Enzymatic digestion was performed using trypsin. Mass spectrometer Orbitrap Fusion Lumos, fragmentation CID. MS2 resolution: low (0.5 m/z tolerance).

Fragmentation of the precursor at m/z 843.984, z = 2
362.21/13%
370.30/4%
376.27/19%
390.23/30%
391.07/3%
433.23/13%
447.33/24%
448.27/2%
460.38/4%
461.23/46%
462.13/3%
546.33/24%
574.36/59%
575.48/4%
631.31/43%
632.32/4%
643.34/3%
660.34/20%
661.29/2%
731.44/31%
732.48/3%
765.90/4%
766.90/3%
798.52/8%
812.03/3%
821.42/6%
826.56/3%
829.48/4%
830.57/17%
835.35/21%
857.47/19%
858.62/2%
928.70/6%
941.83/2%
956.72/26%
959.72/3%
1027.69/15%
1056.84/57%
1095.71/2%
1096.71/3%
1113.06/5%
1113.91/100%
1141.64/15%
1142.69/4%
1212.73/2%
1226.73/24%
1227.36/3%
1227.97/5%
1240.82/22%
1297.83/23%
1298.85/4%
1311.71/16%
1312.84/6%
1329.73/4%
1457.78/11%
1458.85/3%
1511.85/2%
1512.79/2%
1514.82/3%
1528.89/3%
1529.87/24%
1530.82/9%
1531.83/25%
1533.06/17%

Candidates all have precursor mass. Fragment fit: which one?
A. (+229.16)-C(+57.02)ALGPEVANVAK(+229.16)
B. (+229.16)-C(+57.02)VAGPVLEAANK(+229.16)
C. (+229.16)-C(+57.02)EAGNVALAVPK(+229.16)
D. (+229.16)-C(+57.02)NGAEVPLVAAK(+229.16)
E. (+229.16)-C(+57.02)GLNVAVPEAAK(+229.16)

Answer: A
The matched b and y ions number 21 for A, 5 for B, 5 for C, 7 for D and 6 for E.

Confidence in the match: 0.99
Marked peaks:
- a1, 362.21
- y1, 376.27
- b1, 390.23
- b1 13C, 391.07
- a2, 433.23
- y2, 447.33
- y2 13C, 448.27
- b2, 461.23
- b2 13C, 462.13
- a3 or y3, 546.33
- b3, 574.36
- b3 13C, 575.48
- b4, 631.31
- b4 13C, 632.32
- y4-NH3, 643.34
- y4, 660.34
- y4 13C, 661.29
- y5, 731.44
- y5 13C, 732.48
- a6, 829.48
- y6, 830.57
- b6, 857.47
- b6 13C, 858.62
- b7, 956.72
- y7, 959.72
- b8, 1027.69
- y8, 1056.84
- y9-H2O, 1095.71
- y9-NH3, 1096.71
- y9, 1113.91
- b9, 1141.64
- b9 13C, 1142.69
- a10, 1212.73
- y10, 1226.73
- b10, 1240.82
- y11, 1297.83
- y11 13C, 1298.85
- b11, 1311.71
- b11 13C, 1312.84